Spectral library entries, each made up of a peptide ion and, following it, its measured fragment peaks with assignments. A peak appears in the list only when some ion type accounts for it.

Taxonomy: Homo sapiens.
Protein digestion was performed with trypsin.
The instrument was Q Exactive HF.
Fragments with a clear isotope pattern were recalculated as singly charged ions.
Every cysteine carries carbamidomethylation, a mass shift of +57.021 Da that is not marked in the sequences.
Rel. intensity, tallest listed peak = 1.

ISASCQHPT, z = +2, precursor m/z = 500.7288
[101.0712,0.08] [Q immonium];[102.0553,0.15] [y1-18];[110.0715,0.20] [H immonium];[159.0763,0.13] [internal-SA]
[173.1283,0.61] [a2];[183.1128,0.32] [b2-18];[201.1232,0.36] [b2];[217.1181,0.20] [y2]
[235.1175,0.06] [internal-HP];[254.1495,0.18] [b3-18];[336.1661,0.12] [y3-18];[354.1769,0.14] [y3]
[391.6651,0.05] [y7-18^2];[426.1549,0.08] [internal-CQH];[482.2338,0.04] [y4];[513.1874,0.16] [internal-SCQH]
[642.2643,0.11] [y5];[729.2981,0.34] [y6];[782.3228,0.07] [y7-18];[800.3345,0.73] [y7]
[869.3541,0.09] [y8-18];[887.3670,1.00] [y8]
Chance of being right: 99%

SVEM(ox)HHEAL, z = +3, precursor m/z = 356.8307
[102.0553,0.15] [E immonium];[110.0716,0.09] [H immonium];[114.0916,0.09] [y1-18];[132.1020,0.26] [y1]
[159.1128,1.00] [a2];[187.1076,0.14] [b2];[203.1391,0.06] [y2];[377.1711,0.03] [y6^2]
[551.2028,0.06] [internal-EM(ox)HH];[606.2987,0.03] [y5];[737.3030,0.10] [b6];[838.3503,0.08] [a7]
[864.3669,0.15] [y7-18];[866.3464,0.11] [b7];[882.3768,0.06] [y7];[909.3884,0.03] [a8]
[937.3821,0.07] [b8];[981.4461,0.04] [y8]
Chance of being right: 99%

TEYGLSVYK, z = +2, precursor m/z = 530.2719
[102.0554,0.07] [E immonium];[129.1024,0.14] [y1-18];[130.0863,0.05] [y1-17];[136.0757,0.41] [Y immonium]
[147.1127,0.14] [y1];[159.1127,0.03] [internal-SV-28];[169.0972,0.04] [internal-SV-18];[187.1078,0.03] [internal-SV]
[203.1026,1.00] [a2];[213.0868,0.03] [b2-18];[221.0921,0.04] [internal-YG];[231.0974,0.54] [b2]
[240.1340,0.11] [internal-GLS-18];[258.1448,0.09] [internal-GLS];[292.1653,0.04] [y2-18];[310.1758,0.27] [y2]
[409.2441,0.05] [y3];[496.2762,0.17] [y4];[609.3596,0.07] [y5];[666.3821,0.35] [y6]
[829.4456,0.73] [y7];[958.4865,0.05] [y8]
Chance of being right: 99%